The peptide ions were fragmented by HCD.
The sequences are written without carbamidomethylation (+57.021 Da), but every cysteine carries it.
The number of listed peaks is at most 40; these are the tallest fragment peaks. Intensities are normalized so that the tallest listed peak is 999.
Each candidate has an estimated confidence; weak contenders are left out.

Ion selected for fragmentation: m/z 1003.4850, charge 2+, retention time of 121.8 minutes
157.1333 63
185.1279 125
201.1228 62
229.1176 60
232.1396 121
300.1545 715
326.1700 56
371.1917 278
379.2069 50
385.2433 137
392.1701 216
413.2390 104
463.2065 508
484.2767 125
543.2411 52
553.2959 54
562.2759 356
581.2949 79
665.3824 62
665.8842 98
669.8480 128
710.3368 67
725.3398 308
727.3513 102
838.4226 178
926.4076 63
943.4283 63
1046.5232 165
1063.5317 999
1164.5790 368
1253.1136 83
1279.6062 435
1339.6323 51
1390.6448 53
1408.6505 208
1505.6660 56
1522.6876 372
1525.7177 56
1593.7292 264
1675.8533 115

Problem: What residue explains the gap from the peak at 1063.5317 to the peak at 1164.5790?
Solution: Observed difference: 101.0473. Matching residue: threonine (T). Residue mass: 101.0477.

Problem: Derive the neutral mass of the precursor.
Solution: Evaluating 2 × (m/z − 1.00728) gives 2004.955 Da.

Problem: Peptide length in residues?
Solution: 18 residues.

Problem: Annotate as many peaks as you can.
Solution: 232.1396 is y2, 392.1701 is y3, 463.2065 is y4, 562.2759 is y5, 725.3398 is y6, 838.4226 is y7, 1063.5317 is y9, 1164.5790 is y10, 1279.6062 is y11, 1408.6505 is y12, 1522.6876 is y13, 1593.7292 is y14, 185.1279 is b2, 300.1545 is b3, 413.2390 is b4, 484.2767 is b5, 943.4283 is b9, 1390.6448 is y12-H2O, 1505.6660 is y13-NH3, 581.2949 is b6-NH3, 710.3368 is b7-NH3, 926.4076 is b9-NH3, 157.1333 is a2, 385.2433 is a4, 201.1228 is int(DL-CO), 229.1176 is int(DL), 371.1917 is int(ADLA)

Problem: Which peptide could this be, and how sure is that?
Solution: IADLANEDTPQLYVACGR
Match probability: 99%